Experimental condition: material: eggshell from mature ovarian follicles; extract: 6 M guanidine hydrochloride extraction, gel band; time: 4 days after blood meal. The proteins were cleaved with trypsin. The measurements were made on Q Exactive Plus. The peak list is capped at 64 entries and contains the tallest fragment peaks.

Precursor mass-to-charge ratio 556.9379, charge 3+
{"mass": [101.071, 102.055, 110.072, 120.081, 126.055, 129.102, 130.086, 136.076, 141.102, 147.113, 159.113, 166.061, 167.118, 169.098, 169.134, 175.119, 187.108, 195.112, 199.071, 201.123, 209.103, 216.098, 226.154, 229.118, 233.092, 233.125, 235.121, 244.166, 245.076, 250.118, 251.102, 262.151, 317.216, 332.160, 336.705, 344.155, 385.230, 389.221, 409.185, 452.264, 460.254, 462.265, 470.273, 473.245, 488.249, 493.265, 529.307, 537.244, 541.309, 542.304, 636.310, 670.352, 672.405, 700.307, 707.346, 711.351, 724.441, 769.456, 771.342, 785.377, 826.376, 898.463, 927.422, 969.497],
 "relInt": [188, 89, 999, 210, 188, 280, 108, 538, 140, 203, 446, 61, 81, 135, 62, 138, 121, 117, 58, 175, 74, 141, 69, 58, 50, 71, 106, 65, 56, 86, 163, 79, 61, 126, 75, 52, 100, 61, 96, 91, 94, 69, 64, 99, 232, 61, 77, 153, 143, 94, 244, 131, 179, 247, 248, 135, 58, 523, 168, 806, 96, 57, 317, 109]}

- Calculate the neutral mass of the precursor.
  That works out to 1667.792 Da: (m/z − 1.00728) × 3.

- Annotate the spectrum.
  y1 +R	175.12
y2 +S	262.15
y3 +M[Oxidation]	409.19
y4 +Q	537.24
y5 +Y	700.31
y6 +A	771.34
b4	470.27
b5 +A	541.31
b6 +E	670.35
b7 +D	785.38
b8 +I	898.46
b9 +A	969.50
y4-CH4SO	473.25
y5-CH4SO	636.31
y6-CH4SO	707.35
b4-H2O	452.26
Imm-Q	101.07
Imm-E	102.06
Imm-Y	136.08

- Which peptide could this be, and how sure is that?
  RIEAAEDIAYQM[Oxidation]SR (prob. 0.99)

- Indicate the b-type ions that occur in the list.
  b4, b5, b6, b7, b8 and b9.

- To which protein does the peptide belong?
  Prohibitin (AAEL801147, Q16W47), residues 240 to 253.